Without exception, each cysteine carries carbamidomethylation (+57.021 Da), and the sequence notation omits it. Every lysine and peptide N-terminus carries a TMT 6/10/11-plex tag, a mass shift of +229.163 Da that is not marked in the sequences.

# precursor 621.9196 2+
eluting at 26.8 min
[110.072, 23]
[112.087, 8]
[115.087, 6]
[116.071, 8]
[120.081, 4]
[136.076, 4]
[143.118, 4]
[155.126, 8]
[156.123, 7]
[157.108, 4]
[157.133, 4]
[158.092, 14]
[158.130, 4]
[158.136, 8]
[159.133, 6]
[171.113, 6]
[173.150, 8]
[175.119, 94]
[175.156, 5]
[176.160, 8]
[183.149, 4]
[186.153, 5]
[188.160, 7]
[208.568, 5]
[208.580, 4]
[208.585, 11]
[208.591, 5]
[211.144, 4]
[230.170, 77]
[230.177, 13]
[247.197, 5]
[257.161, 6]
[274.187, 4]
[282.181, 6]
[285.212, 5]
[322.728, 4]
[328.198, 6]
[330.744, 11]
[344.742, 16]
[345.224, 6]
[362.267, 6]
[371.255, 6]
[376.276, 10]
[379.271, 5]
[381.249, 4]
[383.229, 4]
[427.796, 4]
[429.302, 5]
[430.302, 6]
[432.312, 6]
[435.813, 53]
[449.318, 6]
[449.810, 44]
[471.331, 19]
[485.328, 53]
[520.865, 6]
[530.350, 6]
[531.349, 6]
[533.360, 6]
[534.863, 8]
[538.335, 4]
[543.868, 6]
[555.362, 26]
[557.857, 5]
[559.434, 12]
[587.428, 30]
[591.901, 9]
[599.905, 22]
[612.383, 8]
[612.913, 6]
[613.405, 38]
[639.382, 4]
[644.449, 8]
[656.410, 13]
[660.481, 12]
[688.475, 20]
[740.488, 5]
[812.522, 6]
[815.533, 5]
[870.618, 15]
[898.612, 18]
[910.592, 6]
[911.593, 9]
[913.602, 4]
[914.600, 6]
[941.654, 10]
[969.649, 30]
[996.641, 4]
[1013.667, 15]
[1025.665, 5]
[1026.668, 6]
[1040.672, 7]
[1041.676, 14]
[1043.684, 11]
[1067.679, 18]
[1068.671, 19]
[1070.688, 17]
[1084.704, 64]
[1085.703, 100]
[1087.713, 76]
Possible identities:
1. KTPIAVR: fairly high, 95%
Modifications: only the fixed ones
Chemical formula: C51[13C]8H105N13[15N]2O13
Explained intensity: 41%
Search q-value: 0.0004
Species: Homo sapiens
Observed mass: 1241.825 Da
Stretches of unproven order: P3-I4
Peak assignments:
112.087,immonium R-NH3
157.108,y1-H2O
158.092,y1-NH3
175.119,y1
230.170,whole tag
257.161,y2-NH3
274.187,y2
282.181,internal PIA
328.198,y3-NH3
345.224,y3
381.249,internal PIAV
383.229,internal TPIA
449.810,b4++
485.328,b5++
534.863,b6++
538.335,y5-NH3
555.362,y5
559.434,a1
587.428,b1
612.913,precursor-H2O++
613.405,precursor-NH3++
639.382,y6-NH3
656.410,y6
660.481,a2
688.475,b2
870.618,a4
898.612,b4
941.654,a5
969.649,b5

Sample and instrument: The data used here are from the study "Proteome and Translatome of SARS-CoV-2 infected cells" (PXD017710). This sample is of Homo sapiens origin. The sample: run type: fraction series; material: cells; fraction: 7. Proteins were cut into peptides with trypsin. The peptide ions were fragmented by HCD; the mass spectrometer was Q Exactive HF.